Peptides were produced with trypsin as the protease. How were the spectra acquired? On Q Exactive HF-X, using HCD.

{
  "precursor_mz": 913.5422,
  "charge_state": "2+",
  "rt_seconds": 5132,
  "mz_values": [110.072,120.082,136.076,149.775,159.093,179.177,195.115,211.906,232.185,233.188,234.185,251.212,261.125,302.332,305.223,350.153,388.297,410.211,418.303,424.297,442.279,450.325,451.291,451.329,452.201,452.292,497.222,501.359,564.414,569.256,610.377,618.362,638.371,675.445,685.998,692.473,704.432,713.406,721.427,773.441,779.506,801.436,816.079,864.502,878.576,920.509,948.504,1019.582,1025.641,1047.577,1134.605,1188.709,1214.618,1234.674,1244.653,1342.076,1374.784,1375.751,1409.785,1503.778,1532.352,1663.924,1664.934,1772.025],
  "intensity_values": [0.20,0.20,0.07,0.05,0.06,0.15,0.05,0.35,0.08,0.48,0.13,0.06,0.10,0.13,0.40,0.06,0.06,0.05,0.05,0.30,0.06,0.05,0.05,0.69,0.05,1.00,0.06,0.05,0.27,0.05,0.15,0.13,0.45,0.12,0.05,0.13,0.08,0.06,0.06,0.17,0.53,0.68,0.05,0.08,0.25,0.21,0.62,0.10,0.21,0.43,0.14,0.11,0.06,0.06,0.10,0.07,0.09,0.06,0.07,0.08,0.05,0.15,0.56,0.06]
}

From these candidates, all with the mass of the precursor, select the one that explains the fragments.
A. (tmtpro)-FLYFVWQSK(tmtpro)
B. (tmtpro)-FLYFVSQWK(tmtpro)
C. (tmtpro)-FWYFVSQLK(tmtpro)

The answer is C, (tmtpro)-FWYFVSQLK(tmtpro). Looking at matched b and y ions, we get 4 for A, 4 for B and 15 for C.

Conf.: 99%
Ion assignments: 120.082 = F immonium; 136.076 = Y immonium; 159.093 = W immonium; 350.153 = internal-WY; 410.211 = internal-YFV; 424.297 = a1+; 451.329 = y1+; 452.292 = b1+; 497.222 = internal-WYF; 564.414 = y2+; 610.377 = a2+; 638.371 = b2+; 675.445 = y3-NH3+; 692.473 = y3+; 773.441 = a3+; 779.506 = y4+; 801.436 = b3+; 878.576 = y5+; 920.509 = a4+; 948.504 = b4+; 1019.582 = a5+; 1025.641 = y6+; 1047.577 = b5+; 1134.605 = b6+; 1188.709 = y7+; 1244.653 = b7-H2O+; 1374.784 = y8+; 1375.751 = b8+